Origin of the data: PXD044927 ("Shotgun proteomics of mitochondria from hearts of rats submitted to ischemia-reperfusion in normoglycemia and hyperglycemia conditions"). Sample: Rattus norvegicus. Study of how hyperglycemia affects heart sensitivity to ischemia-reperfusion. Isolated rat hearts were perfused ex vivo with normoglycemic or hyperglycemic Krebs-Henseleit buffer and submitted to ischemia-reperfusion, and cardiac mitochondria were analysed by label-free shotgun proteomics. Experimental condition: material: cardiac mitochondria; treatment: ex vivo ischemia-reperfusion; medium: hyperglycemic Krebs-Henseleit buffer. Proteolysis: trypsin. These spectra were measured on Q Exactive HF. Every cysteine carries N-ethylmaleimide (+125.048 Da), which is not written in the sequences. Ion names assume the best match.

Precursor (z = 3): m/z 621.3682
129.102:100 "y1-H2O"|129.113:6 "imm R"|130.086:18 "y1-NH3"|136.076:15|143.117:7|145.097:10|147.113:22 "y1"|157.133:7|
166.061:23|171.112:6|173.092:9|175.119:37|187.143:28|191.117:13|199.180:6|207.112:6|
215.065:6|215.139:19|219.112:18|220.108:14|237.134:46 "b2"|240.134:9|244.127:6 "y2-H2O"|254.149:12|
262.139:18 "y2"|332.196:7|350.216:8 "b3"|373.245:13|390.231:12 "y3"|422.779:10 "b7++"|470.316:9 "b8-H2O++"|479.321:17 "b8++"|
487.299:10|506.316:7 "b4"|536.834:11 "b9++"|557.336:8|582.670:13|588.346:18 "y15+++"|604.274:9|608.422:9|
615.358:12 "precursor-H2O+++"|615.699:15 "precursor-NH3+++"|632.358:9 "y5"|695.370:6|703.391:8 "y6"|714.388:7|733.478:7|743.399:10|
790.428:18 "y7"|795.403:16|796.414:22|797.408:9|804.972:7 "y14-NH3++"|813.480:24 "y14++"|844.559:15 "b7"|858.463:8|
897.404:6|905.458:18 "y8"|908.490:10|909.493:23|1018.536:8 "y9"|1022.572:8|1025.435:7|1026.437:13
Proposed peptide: VHLRPLKLDSALEKDK, 99%
Mods: none
Monoisotopic mass: 1861.0785 Da
Mass error: +2.3 ppm
Matched intensity: 49%
Backbone bonds with an ion: 12 of 15
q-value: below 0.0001
Protein match: AFG3 like matrix AAA peptidase subunit 2 (Afg3l2, F1LN92)
Taxon: Rattus norvegicus